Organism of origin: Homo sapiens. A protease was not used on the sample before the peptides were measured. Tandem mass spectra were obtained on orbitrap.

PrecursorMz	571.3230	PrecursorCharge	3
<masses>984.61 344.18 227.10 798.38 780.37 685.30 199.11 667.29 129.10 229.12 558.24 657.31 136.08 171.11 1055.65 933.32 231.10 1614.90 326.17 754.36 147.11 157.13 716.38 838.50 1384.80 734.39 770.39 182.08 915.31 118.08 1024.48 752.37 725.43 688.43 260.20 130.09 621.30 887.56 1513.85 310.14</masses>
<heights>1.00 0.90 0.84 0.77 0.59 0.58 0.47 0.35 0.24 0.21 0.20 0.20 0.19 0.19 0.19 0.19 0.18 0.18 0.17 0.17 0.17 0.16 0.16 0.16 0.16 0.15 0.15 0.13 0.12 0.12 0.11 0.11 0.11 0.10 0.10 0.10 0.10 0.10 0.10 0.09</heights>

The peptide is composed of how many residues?
It has 16 residues.

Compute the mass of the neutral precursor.
Using (m/z − 1.00728) × 3, the mass is 1710.947 Da.

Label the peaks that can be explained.
147.11	y1 +K
260.20	y2 +L
688.43	y6
887.56	y8 +AK
984.61	y9 +P
1055.65	y10 +A
1384.80	y13 +TEV
1513.85	y14 +E
1614.90	y15 +T
199.11	b2 +PT
558.24	b5 +ETE
657.31	b6 +V
129.10	y1-H2O
130.09	y1-NH3
310.14	b3-H2O
171.11	a2

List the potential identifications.
PTETEVAPAKDVTLLK (confidence 99%)

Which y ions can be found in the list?
y1, y2, y6, y8, y9, y10, y13, y14 and y15.

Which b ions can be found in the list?
b2, b5 and b6.